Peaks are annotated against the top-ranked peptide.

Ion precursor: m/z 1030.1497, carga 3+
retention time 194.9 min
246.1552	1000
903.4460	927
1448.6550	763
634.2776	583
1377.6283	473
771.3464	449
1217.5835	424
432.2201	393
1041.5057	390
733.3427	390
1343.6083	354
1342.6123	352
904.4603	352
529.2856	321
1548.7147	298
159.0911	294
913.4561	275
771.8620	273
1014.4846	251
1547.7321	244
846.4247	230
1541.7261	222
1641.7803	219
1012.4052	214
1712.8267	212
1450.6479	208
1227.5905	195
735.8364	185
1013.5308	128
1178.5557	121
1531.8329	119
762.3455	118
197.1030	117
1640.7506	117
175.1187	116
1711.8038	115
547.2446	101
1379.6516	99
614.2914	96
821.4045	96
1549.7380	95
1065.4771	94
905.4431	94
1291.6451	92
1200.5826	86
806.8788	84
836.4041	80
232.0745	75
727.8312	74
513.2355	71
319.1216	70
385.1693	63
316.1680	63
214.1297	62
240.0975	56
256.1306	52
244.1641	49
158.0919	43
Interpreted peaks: y1 +R 175.1187; y2 +A 246.1552; y4 +AD 432.2201; y5 +D 547.2446; y6 +S 634.2776; y7 +V 733.3427; y8 +L 846.4247; y9 +G 903.4460; y11 +WQ 1217.5835; y12 +C[Carbamidomethyl] 1377.6283; y13 +A 1448.6550; y14 +V 1547.7321; b2 +GR 214.1297; b5 +PFA 529.2856; b9 913.4561; b10 +Q 1041.5057; b11 +W 1227.5905; b11++ 614.2914; b12 +D 1342.6123; b13++ +Q 735.8364; b14 +A 1541.7261; b14++ 771.3464; b15 +V 1640.7506; b16 +A 1711.8038; b21++ 1178.5557; y1-NH3 158.0919; y10-NH3 1014.4846; y11-NH3 1200.5826; b2-NH3 197.1030; b14-H2O++ 762.3455; internal AC[Carbamidomethyl] 232.0745; internal APS 256.1306; internal PSAE 385.1693; W immonium 159.0911; b12 isotope 1343.6083
Likeliest peptide: GRPFAPSAEQWDQAVAC[Carbamidomethyl]WQGLVSDADAR (firm)
Mods: carbamidomethylation on C17 | Formula: C134H198N40O43S | Bonds covered: 19 of 27 | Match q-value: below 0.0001 | Protein: 3-isopropylmalate dehydratase large subunit (leuC, Q9HZA3) | Protein positions: 251-278 | Neutral mass: 3087.427 Da | Order not fixed by the main ion series: G1-R2, P3-A5, P6-E9, W18-Q19, A25-D26

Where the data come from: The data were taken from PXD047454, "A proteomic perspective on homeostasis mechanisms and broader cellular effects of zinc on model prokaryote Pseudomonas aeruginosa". Origin (species): Pseudomonas aeruginosa PAO1. Experimental condition: material: cells; medium: M9 minimal medium; time: 16 h (mid-log phase). For digestion, trypsin was used. These spectra were measured on Q Exactive.